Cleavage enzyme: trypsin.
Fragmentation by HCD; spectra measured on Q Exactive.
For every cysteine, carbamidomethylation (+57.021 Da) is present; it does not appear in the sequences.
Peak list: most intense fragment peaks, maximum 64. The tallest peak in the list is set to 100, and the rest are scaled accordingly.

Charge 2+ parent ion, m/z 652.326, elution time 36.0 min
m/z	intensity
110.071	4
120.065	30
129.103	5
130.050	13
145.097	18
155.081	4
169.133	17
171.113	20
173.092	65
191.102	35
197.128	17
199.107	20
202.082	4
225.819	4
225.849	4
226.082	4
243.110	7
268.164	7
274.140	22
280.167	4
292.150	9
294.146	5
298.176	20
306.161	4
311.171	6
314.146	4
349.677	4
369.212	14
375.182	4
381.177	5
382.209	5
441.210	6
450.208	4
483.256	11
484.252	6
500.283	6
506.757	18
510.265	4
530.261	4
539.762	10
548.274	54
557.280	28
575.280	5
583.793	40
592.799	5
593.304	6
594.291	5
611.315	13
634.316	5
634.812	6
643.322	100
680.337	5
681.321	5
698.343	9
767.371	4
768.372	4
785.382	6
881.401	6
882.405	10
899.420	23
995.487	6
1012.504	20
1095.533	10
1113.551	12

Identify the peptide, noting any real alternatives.
TPVANQSSNLTAT, 95%

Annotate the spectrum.
120.065	y1
169.133	int(PV-CO)
171.113	a2
173.092	y2-H2O
191.102	y2
197.128	int(PV)
199.107	b2
202.082	int(SN)
243.110	int(NQ)
268.164	int(PVA)
274.140	y3-H2O
280.167	b3-H2O
292.150	y3
298.176	b3
314.146	int(ANQ)
369.212	b4
382.209	int(PVAN)
483.256	b5
510.265	int(PVANQ)
593.304	b6-H2O
594.291	b6-NH3
611.315	b6
643.322	precursor-H2O++
680.337	b7-H2O
681.321	b7-NH3
698.343	b7
767.371	b8-H2O
785.382	b8
899.420	b9
995.487	b10-NH3
1012.504	b10
1095.533	b11-H2O
1113.551	b11

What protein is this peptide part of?
AT-rich interactive domain-containing protein 2 (ARID2, Q68CP9), residues 653 to 665.

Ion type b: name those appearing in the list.
b2, b3, b4, b5, b6, b7, b8, b9, b10 and b11.

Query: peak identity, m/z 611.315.
The ion b6 gives the peak at m/z 611.315; it corresponds to the first 6 residues (TPVANQ), charge 1+.

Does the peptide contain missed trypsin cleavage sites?
It has none.